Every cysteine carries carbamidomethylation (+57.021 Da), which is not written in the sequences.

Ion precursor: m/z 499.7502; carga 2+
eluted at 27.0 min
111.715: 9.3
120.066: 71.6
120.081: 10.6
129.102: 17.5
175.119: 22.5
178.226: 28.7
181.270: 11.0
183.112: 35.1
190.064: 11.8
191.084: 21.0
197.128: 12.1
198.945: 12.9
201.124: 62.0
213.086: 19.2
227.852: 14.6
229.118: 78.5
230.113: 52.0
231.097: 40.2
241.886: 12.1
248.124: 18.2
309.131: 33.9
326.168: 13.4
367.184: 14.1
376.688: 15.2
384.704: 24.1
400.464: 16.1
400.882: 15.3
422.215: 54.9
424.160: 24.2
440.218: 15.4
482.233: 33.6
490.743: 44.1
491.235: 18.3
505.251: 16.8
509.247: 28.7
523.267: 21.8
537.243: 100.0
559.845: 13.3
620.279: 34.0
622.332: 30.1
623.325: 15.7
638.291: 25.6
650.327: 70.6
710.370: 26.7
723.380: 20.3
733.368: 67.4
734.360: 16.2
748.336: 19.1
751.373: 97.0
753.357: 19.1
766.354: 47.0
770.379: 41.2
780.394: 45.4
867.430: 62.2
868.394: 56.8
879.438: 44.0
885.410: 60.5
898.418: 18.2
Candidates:
#1 LDGNHITQT (firm, 99%)
Mass error: +3.0 ppm; Backbone bonds with an ion: 6 of 8; Precursor neutral mass: 997.486 Da; Peptide ends: one end was not made by the enzyme
Assignments: 120.066: y1, 248.124: y2, 770.379: y7, 885.410: y8, 229.118: b2, 537.243: b5, 650.327: b6, 751.373: b7, 879.438: b8, 440.218: b8++, 230.113: y2-H2O, 231.097: y2-NH3, 753.357: y7-NH3, 376.688: y7-H2O++, 733.368: b7-H2O, 367.184: b7-H2O++, 201.124: a2, 509.247: a5, 622.332: a6, 723.380: a7, 490.743: precursor-H2O++, 491.235: precursor-NH3++, 309.131: GNH internal, 422.215: GNHI internal, 424.160: DGNH internal

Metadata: Enzyme used for proteolysis: trypsin. Instrument: Orbitrap Fusion Lumos (fragmentation by HCD).